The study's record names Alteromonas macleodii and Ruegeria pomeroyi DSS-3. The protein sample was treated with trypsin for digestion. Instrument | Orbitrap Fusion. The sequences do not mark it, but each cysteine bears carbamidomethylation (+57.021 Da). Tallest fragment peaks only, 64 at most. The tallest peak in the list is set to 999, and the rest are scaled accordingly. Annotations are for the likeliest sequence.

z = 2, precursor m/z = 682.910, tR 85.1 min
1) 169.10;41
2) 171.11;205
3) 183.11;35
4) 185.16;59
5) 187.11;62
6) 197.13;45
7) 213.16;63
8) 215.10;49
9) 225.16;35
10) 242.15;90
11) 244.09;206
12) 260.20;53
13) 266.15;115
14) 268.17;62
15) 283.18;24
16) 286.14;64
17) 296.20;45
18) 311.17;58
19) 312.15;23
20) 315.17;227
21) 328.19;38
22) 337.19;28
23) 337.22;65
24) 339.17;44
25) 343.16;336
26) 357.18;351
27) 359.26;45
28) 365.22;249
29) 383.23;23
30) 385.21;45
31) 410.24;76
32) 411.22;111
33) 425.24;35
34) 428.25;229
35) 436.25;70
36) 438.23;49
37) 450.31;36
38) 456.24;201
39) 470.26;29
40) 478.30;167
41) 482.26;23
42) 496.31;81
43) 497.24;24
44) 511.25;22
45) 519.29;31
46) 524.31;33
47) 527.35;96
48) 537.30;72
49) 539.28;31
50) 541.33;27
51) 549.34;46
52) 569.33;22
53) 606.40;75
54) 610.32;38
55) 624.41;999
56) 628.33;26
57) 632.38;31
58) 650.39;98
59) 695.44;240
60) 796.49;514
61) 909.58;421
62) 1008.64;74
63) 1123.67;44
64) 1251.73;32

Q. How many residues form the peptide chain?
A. 14 residues long.

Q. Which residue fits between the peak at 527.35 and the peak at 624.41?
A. Observed difference: 97.06. Matching residue: proline (P). Residue mass: 97.05.

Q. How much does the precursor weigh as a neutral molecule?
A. The calculation (m/z − 1.00728) × 2 returns 1363.805 Da.

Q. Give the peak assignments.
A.
y2 +IK 260.20
y3 +V 359.26
y5 +PA 527.35
y6 +P 624.41
y7 +A 695.44
y8 +T 796.49
y9 +I 909.58
y10 +V 1008.64
y11 +D 1123.67
y13 +GA 1251.73
b2 +IG 171.11
b3 +A 242.15
b4 +D 357.18
b5 +V 456.24
b6 +I 569.33
y10-NH3^2 496.31
b4-H2O 339.17
b5-H2O 438.23
a5 428.25
a6 541.33
internal AP 169.10
internal VI-CO 185.16
internal DV-CO 187.11
internal VI 213.16
internal DV 215.10
internal GAD 244.09
internal APP 266.15
internal PAV 268.17
internal ADV 286.14
internal DVI 328.19
internal APPA 337.19
internal GADV 343.16
internal PPAV 365.22
internal ITAP 383.23
internal PPAVI 478.30

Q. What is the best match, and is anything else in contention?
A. IGADVITAPPAVIK 0.99

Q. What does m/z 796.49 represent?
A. The m/z 796.49 peak is y8, meaning the last 8 residues (TAPPAVIK), charge 1+.